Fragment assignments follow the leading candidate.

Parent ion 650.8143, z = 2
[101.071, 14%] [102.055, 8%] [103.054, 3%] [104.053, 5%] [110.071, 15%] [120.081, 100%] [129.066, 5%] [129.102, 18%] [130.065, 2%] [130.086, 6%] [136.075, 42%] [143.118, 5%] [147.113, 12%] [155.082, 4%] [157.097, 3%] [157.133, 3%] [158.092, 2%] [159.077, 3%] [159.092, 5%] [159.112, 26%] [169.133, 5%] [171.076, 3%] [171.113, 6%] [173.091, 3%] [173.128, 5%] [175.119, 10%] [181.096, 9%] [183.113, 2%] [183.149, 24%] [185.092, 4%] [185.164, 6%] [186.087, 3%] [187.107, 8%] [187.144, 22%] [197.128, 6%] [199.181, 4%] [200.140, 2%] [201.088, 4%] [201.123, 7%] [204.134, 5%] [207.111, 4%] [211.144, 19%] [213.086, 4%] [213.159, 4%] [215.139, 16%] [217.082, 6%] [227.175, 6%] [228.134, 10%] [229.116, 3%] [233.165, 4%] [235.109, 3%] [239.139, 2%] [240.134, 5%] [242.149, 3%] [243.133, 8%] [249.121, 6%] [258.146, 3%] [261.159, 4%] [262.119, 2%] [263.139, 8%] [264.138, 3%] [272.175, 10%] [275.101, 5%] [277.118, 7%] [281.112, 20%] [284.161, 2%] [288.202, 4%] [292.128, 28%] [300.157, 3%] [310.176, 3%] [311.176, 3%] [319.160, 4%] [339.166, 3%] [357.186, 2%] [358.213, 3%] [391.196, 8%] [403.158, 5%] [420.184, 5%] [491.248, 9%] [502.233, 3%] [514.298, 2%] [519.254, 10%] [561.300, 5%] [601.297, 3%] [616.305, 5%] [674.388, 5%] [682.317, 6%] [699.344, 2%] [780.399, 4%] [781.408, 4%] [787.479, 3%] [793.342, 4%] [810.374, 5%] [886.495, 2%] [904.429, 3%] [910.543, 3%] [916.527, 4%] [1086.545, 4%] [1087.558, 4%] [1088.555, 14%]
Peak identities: [(281.112, "y2 +FD"), (491.248, "y4 +PL"), (292.128, "b2 +YQ"), (391.196, "b3 +V"), (519.254, "b4 +Q"), (682.317, "b5 +Y"), (810.374, "b6 +Q"), (601.297, "y5-18"), (275.101, "b2-17"), (502.233, "b4-17"), (793.342, "b6-17"), (358.213, "int PLF"), (420.184, "int QYQ"), (101.071, "imm Q"), (120.081, "imm F"), (136.075, "imm Y")]
Likeliest peptide: YQVQYQPLFD
Match probability: 0.99
Competing matches: none
Formula: C62H85N13O18
Monoisotopic mass: 1299.6136 Da
Share of listed intensity explained: 35%
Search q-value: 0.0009
Protein: Nucleosome assembly protein NAP-1 (Nap1, Q24150)
Protein positions: 85-94
Taxon: Drosophila melanogaster
Observed mass: 1299.614 Da
Termini: one end was not made by the enzyme
Order taken from the database: Y1-Q2, P7-L8, F9-D10

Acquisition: Organism(s): Drosophila melanogaster. The proteins had been digested by trypsin. Setup: Q Exactive, HCD.